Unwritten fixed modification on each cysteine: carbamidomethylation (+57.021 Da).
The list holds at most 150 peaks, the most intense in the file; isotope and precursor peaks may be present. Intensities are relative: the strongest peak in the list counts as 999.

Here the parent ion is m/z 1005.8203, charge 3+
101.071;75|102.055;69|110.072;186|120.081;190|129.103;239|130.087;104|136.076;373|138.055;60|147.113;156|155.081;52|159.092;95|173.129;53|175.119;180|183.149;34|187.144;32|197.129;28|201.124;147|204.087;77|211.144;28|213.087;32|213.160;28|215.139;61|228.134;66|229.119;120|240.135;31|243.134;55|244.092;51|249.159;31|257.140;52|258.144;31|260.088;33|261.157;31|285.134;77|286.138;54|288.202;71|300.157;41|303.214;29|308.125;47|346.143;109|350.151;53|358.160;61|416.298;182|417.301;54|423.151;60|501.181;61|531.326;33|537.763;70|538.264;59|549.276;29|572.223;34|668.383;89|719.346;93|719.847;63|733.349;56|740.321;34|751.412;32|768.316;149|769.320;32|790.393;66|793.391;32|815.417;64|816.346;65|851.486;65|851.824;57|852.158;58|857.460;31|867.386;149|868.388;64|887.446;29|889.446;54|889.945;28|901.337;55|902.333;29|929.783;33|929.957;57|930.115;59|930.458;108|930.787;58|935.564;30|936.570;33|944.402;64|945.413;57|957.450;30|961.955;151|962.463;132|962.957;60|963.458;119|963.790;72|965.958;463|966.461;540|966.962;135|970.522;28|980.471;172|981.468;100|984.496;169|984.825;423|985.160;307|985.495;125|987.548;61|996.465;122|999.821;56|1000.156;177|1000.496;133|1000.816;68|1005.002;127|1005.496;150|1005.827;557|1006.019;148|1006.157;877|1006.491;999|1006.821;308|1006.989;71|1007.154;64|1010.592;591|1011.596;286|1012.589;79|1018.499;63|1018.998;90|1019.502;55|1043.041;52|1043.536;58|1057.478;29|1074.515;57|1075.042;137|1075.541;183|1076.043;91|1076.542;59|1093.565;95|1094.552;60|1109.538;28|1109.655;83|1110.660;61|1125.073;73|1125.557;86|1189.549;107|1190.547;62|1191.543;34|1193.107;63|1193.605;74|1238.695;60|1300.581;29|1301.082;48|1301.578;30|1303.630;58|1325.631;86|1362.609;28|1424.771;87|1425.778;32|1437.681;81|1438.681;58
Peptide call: VEESGEHVILGTGELYLDCVM[Oxidation]HDLRK
Confidence: confident
Error: -2.9 ppm | Explained intensity: 59% | Backbone bonds with an ion: 17 of 25 | Taxon: Homo sapiens | Neutral mass: 3014.439 Da
Peaks accounted for: imm(E) at 102.055 | imm(H) at 110.072 | y1-H2O+ at 129.103 | y1-NH3+ at 130.087 | imm(Y) at 136.076 | y1+ at 147.113 | a2+ at 201.124 | b2+ at 229.119 | int GEL at 300.157 | y2+ at 303.214 | b3+ at 358.160 | y3+ at 416.298 | y3+ isotope at 417.301 | y4+ at 531.326 | y8++ at 537.763 | y8++ isotope at 538.264 | y5+ at 668.383 | b14++ at 719.346 | b14++ isotope at 719.847 | y11++ at 733.349 | a7+ at 740.321 | b7+ at 768.316 | b7+ isotope at 769.320 | y6+ at 815.417 | b8+ at 867.386 | b8+ isotope at 868.388 | y24+++ at 929.783 | y16-CH4SO++ at 929.957 | y24+++ isotope at 930.115 | y24+++ 2nd isotope at 930.458 | y24+++ 3rd isotope at 930.787 | y16++ at 961.955 | y16++ isotope at 962.463 | y16++ 2nd isotope at 962.957 | y16++ 3rd isotope at 963.458 | b9+ at 980.471 | b9+ isotope at 981.468 | parent-CH4SO+++ at 984.496 | parent-CH4SO+++ isotope at 984.825 | parent-CH4SO+++ 2nd isotope at 985.160 | parent-CH4SO+++ 3rd isotope at 985.495 | parent-H2O+++ at 999.821 | parent-NH3+++ at 1000.156 | parent-NH3+++ isotope at 1000.496 | parent+++ at 1005.827 | parent+++ isotope at 1006.157 | parent+++ 2nd isotope at 1006.491 | parent+++ 3rd isotope at 1006.821 | y17++ at 1018.499 | y17++ isotope at 1018.998 | y17++ 2nd isotope at 1019.502 | y18-CH4SO++ at 1043.041 | y18-CH4SO++ isotope at 1043.536 | y8+ at 1074.515 | y18++ at 1075.042 | y18++ isotope at 1075.541 | y18++ 2nd isotope at 1076.043 | y18++ 3rd isotope at 1076.542 | b10+ at 1093.565 | y9+ at 1189.549 | y9+ isotope at 1190.547 | y9+ 2nd isotope at 1191.543 | y20++ at 1193.107 | y20++ isotope at 1193.605 | b23++ at 1300.581 | b23++ isotope at 1301.082 | b23++ 2nd isotope at 1301.578 | b14+ at 1437.681 | b14+ isotope at 1438.681

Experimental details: Species of origin: Homo sapiens. Experimental condition: material: bladder tissue; method: LC-MS/MS, Q Exactive HF. The digest was prepared with trypsin. Fragmentation = HCD.